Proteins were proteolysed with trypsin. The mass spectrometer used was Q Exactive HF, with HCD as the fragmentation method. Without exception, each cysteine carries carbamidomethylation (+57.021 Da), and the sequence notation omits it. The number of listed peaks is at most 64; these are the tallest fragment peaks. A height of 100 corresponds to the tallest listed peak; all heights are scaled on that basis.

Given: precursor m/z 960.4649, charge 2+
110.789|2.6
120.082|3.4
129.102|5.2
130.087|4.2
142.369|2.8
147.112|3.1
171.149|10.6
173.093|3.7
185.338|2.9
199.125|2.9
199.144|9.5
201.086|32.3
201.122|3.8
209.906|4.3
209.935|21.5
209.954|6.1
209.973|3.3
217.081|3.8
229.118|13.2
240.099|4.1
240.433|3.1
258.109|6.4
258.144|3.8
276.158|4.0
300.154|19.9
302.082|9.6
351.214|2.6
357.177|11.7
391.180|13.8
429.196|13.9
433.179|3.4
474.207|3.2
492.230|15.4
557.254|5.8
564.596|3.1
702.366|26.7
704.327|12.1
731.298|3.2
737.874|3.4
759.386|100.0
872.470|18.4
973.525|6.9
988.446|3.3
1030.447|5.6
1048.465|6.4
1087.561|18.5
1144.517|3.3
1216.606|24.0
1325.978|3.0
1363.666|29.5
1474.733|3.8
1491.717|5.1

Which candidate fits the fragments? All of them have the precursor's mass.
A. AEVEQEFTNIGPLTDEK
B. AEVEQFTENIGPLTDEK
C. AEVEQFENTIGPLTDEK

Candidate C. Matched b and y ions stand at 15 for A, 16 for B and 18 for C.

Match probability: 99%
Fragment matches: 120.082 immonium F, 129.102 y1-H2O, 130.087 y1-NH3, 147.112 y1, 173.093 a2, 201.086 b2, 201.122 int. EV-CO, 217.081 int. TD, 229.118 int. EV, 240.099 int. EQ-H2O, 258.109 int. EQ, 258.144 y2-H2O, 276.158 y2, 300.154 b3, 357.177 int. VEQ, 391.180 y3, 429.196 b4, 492.230 y4, 557.254 b5, 702.366 y6, 704.327 b6, 759.386 y7, 872.470 y8, 973.525 y9, 1030.447 b9-H2O, 1048.465 b9, 1087.561 y10, 1144.517 b10-NH3, 1216.606 y11, 1363.666 y12, 1491.717 y13